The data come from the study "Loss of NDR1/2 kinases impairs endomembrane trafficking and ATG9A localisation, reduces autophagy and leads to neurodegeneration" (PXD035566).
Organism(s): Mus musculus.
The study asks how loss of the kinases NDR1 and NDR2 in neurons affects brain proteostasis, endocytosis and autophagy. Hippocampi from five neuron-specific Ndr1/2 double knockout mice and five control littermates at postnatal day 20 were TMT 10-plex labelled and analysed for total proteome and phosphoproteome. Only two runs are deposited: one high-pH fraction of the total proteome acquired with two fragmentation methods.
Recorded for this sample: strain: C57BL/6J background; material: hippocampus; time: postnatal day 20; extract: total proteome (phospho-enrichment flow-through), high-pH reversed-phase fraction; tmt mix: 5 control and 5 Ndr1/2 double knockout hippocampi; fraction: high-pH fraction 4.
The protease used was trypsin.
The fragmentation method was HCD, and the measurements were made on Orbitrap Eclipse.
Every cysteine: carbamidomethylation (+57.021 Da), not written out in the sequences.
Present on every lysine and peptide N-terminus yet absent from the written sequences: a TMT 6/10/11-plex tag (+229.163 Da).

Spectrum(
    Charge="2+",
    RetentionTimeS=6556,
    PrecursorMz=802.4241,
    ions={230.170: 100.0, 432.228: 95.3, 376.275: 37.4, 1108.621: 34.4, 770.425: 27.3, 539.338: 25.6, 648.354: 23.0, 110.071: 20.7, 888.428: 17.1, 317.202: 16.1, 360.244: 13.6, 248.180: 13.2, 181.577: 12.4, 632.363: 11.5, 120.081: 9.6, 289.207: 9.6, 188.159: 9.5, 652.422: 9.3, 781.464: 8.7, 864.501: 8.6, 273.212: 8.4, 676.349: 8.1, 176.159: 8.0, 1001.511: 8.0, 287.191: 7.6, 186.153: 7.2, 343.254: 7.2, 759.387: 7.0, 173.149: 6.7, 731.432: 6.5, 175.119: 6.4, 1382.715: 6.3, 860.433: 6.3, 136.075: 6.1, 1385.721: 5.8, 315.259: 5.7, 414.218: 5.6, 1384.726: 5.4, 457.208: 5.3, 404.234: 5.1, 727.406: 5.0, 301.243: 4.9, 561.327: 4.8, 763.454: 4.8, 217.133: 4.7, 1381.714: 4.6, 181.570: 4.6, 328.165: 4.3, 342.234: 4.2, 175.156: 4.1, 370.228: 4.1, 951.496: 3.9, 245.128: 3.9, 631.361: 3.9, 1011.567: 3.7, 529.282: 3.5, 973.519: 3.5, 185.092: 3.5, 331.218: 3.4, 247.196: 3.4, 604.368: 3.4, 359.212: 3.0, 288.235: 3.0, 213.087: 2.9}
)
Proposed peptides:
- SDPFM(ox)EIYK | high
Modifications: oxidation on M5 | Molecular formula: C68[13C]8H116N12[15N]2O21S | Theoretical neutral mass: 1602.8369 Da | Mass error: -2.0 ppm | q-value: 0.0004 | Neutral mass: 1602.834 Da
Fragment annotation: 120.081 [imm(F)]; 136.075 [imm(Y)]; 230.170 [cleaved tag]; 289.207 [a1+]; 317.202 [b1+]; 376.275 [y1+]; 404.234 [a2+]; 414.218 [b2-H2O+]; 432.228 [b2+]; 529.282 [b3+]; 539.338 [y2+]; 648.354 [a4+]; 652.422 [y3+]; 676.349 [b4+]; 759.387 [b5-CH4SO+]; 763.454 [y4-H2O+]; 770.425 [precursor-CH4SO++]; 781.464 [y4+]; 864.501 [y5-CH4SO+]; 888.428 [b6-CH4SO+]; 1001.511 [b7-CH4SO+]; 1011.567 [y6-CH4SO+]; 1108.621 [y7-CH4SO+]